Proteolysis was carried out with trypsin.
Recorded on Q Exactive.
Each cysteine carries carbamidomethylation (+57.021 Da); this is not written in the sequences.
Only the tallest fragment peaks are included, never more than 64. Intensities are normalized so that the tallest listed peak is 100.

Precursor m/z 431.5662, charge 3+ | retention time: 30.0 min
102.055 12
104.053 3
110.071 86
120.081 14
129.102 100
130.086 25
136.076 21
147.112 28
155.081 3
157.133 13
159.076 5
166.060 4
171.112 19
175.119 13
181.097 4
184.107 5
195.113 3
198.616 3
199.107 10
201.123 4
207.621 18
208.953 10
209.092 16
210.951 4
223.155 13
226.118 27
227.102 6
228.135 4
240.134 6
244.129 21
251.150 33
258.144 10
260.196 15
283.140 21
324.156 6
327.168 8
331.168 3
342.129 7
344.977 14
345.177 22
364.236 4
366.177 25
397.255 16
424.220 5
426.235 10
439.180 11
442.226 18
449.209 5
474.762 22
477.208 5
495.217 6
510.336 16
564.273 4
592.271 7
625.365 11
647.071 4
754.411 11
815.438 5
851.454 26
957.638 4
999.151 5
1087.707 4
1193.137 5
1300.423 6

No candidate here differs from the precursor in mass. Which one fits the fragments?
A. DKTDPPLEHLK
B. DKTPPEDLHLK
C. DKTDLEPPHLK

The answer is DKTPPEDLHLK, option B.

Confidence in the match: 99%
Assigned peaks:
102.055	imm(E)
110.071	imm(H)
129.102	y1-H2O
130.086	y1-NH3
147.112	y1
171.112	internal-TP-CO
181.097	internal-TP-H2O
195.113	internal-PP
199.107	internal-TP
223.155	internal-LH-CO
226.118	b2-H2O
227.102	b2-NH3
244.129	b2
251.150	internal-LH
260.196	y2
324.156	internal-PPE
327.168	b3-H2O
342.129	internal-PED
345.177	b3
364.236	internal-LHL
366.177	internal-DLH
397.255	y3
424.220	b4-H2O
426.235	y7++
439.180	internal-PPED
442.226	b4
474.762	y8++
495.217	internal-EDLH
510.336	y4
592.271	internal-PEDLH
625.365	y5
754.411	y6
851.454	y7